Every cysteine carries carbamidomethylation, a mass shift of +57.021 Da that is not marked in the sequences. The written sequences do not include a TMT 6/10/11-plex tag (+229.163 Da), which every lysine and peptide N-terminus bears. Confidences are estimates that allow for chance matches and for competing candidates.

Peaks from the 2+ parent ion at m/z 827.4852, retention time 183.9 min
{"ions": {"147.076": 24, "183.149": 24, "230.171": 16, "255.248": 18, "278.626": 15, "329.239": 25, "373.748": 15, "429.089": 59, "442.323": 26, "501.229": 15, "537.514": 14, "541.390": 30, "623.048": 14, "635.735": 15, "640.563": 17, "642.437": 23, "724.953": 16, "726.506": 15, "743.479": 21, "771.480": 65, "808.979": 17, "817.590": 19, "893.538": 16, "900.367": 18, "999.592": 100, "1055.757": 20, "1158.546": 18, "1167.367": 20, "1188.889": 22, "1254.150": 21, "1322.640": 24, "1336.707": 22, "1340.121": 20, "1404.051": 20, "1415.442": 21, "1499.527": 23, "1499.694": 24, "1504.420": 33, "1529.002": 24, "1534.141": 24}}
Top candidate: VIVTEIDPINALQ (99%)
Modified residues: only the fixed ones
Cleavages seen: 7 of 12
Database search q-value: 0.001
From protein: adenosylhomocysteinase (A0A3Q2DK66)
Protein positions: 240-252
Cleavage: one end was not made by the enzyme
Residues whose order the peaks leave open: I6-D7, P8-L12
Fragment ions: 147.076 -> y1; 230.171 -> intact tag; 329.239 -> b1; 442.323 -> b2; 541.390 -> b3; 642.437 -> b4; 771.480 -> b5; 999.592 -> b7

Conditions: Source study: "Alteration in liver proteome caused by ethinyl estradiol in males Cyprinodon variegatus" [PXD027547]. Taxonomy: Cyprinodon variegatus. Digestion was done with trypsin. The mass spectrometer was LTQ Orbitrap Elite.